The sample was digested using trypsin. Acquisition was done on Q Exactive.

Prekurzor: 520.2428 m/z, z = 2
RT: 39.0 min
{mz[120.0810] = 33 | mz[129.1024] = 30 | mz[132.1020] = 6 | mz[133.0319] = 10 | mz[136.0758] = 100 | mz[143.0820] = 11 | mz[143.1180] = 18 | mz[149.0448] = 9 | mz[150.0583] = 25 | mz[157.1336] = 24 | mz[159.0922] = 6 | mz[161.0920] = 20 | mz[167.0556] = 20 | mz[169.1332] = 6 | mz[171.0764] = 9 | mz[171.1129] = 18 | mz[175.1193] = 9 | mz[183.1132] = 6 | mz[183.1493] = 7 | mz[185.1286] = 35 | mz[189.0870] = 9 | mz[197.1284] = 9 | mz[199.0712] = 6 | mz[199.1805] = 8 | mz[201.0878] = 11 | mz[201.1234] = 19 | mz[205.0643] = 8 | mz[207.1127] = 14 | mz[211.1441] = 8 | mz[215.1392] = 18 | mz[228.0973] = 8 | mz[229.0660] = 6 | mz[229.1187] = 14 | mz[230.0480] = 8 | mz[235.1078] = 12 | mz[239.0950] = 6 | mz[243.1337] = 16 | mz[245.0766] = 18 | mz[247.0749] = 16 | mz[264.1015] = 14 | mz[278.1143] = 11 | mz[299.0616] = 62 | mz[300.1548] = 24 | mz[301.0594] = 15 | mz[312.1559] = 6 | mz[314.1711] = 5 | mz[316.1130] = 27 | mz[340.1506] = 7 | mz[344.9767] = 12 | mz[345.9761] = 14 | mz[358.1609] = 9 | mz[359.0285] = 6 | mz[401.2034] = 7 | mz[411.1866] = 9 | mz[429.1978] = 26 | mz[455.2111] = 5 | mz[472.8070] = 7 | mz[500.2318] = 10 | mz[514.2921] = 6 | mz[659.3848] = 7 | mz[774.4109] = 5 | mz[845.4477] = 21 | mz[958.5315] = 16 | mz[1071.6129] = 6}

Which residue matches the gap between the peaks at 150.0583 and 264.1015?
Measured gap 114.0432 versus residue mass 114.0429: a match to asparagine (N).

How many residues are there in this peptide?
9 residues long.

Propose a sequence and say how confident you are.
{"LAEDIAYNM": "high"}

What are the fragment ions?
ion	m/z
immonium Y	136.0758
b2	185.1286
int(AED)	316.1130
b4	429.1978
y1	150.0583
int(DIA)	300.1548
a2	157.1336
y2-17	247.0749
y2	264.1015
b4-18	411.1866
int(EDI)	358.1609
int(EDI-18)	340.1506
a4	401.2034
b3	314.1711

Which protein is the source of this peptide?
Nephrocystin 3-like N-terminal domain-containing protein (CC77DRAFT_972484, A0A177D8A3, Alternaria alternata), residues 2092 to 2100; the same sequence is also encoded elsewhere (other genes: 1).

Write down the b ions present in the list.
b2, b3 and b4.

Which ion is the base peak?
The peak at m/z 136.0758 is immonium Y: the immonium ion of tyrosine.

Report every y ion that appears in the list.
y1 and y2.